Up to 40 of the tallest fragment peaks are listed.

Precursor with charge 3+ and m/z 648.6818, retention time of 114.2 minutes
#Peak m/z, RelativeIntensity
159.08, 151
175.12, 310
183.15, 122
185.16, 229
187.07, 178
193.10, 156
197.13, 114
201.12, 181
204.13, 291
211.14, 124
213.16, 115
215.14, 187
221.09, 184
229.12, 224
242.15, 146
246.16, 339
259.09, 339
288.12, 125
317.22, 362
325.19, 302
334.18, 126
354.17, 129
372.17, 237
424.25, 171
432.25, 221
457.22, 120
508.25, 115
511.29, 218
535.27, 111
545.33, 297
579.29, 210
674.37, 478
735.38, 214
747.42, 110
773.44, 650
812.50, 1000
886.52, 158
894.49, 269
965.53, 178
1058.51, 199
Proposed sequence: NPIVSPYTGEIVELDLGK
ID confidence: high, 99%
Modifications: none
Elemental formula: C88H142N20O29
Intensity explained: 37%
Backbone bonds with an ion: 10 of 17
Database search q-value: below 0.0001
Taxon: Ruegeria pomeroyi
Order not fixed by the main ion series: N1-I3, P6-E10, G17-K18
Fragment ions: 204.13: y2; 288.12: int TGE; 317.22: y3; 325.19: b3; 424.25: b4; 432.25: y4; 511.29: b5; 545.33: y5; 674.37: y6; 773.44: y7; 886.52: y8; 1058.51: b10

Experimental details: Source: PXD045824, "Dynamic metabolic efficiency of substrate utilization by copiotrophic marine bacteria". Species listed for the study: Alteromonas macleodii and Ruegeria pomeroyi DSS-3. Sample details: strain: DSS-3; material: cells; medium: acetate. Peptides were generated by digestion with trypsin. For these measurements the instrument was Orbitrap Fusion.